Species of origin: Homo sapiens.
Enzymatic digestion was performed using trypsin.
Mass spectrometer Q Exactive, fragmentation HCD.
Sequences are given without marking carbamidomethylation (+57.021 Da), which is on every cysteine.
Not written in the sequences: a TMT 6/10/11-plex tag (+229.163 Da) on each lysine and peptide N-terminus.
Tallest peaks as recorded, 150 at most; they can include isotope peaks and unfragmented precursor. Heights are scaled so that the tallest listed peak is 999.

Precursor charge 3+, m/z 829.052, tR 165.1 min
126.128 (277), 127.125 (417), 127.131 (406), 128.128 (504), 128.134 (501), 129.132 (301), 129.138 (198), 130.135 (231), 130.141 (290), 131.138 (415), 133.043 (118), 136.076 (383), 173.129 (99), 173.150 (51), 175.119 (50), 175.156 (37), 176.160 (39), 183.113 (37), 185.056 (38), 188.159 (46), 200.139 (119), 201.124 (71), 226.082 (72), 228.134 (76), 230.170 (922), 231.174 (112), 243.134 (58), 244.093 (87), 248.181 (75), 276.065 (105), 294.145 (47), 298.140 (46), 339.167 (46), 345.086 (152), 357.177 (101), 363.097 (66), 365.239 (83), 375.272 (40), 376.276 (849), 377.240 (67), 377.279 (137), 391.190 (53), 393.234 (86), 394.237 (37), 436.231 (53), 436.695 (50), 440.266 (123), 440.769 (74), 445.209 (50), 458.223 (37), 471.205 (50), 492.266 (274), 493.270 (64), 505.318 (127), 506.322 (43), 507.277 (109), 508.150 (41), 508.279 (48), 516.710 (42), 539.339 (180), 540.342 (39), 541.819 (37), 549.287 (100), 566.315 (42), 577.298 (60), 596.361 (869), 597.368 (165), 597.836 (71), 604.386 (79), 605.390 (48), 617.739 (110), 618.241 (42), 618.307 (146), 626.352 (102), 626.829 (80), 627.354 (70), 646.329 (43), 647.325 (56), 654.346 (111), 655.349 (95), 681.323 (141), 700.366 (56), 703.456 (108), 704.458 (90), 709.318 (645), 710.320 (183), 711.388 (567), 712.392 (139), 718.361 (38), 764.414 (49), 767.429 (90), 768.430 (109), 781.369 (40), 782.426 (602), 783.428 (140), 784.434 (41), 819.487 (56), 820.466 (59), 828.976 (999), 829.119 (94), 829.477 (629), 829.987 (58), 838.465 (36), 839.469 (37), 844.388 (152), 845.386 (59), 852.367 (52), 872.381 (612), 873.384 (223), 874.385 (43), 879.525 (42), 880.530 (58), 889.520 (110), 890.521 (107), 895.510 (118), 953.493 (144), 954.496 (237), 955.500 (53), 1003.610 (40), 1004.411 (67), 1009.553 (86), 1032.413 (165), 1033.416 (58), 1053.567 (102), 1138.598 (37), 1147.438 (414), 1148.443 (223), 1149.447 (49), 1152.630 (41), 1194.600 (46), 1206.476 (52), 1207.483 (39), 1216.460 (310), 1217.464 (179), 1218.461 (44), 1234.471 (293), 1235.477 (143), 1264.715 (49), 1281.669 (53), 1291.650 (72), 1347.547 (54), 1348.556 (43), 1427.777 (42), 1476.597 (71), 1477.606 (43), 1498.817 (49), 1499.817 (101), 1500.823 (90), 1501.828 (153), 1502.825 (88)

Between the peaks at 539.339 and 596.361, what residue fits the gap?
The step is 57.022; glycine (G) has residue mass 57.021 and matches it.

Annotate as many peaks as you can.
* 376.276 = y1 +K
* 539.339 = y2 +Y
* 596.361 = y3 +G
* 711.388 = y4 +D
* 782.426 = y5 +A
* 895.510 = y6 +L
* 1009.553 = y7 +N
* 1138.598 = y8 +E
* 377.240 = b1 +F
* 492.266 = b2 +D
* 549.287 = b3 +G
* 709.318 = b4 +C
* 872.381 = b5 +Y
* 1032.413 = b6 +C
* 1147.438 = b7 +D
* 1234.471 = b8 +S
* 1347.547 = b9 +L
* 1476.597 = b10 +E
* 764.414 = y5-18
* 718.361 = y11-18^2
* 1216.460 = b8-18
* 681.323 = a4
* 844.388 = a5
* 1004.411 = a6
* 1206.476 = a8
* 173.129 = int. SL-28
* 183.113 = int. SL-18
* 200.139 = int. NL-28
* 201.124 = int. SL
* 226.082 = int. EN-18
* 228.134 = int. NL
* 243.134 = int. LE
* 244.093 = int. EN
* 276.065 = int. CD
* 339.167 = int. LEN-18
* 345.086 = int. CDS-18
* 357.177 = int. LEN
* 363.097 = int. CDS
* 133.043 = imm. C(cam)
* 136.076 = imm. Y
* 230.170 = intact tag
* 126.128 = tag reporter
* 127.125 = tag reporter
* 127.131 = tag reporter
* 128.128 = tag reporter
* 128.134 = tag reporter
* 129.132 = tag reporter
* 129.138 = tag reporter
* 130.135 = tag reporter
* 130.141 = tag reporter
* 131.138 = tag reporter
* 231.174 = intact tag iso1
* 377.279 = y1 iso1
* 493.270 = b2 iso1
* 540.342 = y2 iso1
* 597.368 = y3 iso1
* 710.320 = b4 iso1
* 712.392 = y4 iso1
* 783.428 = y5 iso1
* 784.434 = y5 iso2
* 845.386 = a5 iso1
* 873.384 = b5 iso1
* 874.385 = b5 iso2
* 1033.416 = b6 iso1
* 1148.443 = b7 iso1
* 1149.447 = b7 iso2
* 1207.483 = a8 iso1
* 1217.464 = b8-18 iso1
* 1218.461 = b8-18 iso2
* 1235.477 = b8 iso1
* 1348.556 = b9 iso1
* 1477.606 = b10 iso1

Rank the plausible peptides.
FDGCYCDSLENLADGYK (confidence 99%)
Probably co-isolated: YNFIADVVEK, 2+, precursor 828.47. Ions: y2 505.318, b2 507.277, y3 604.386, b3 654.346, y4 703.456, b4 767.429, b5 838.465, y6 889.520, b6 953.493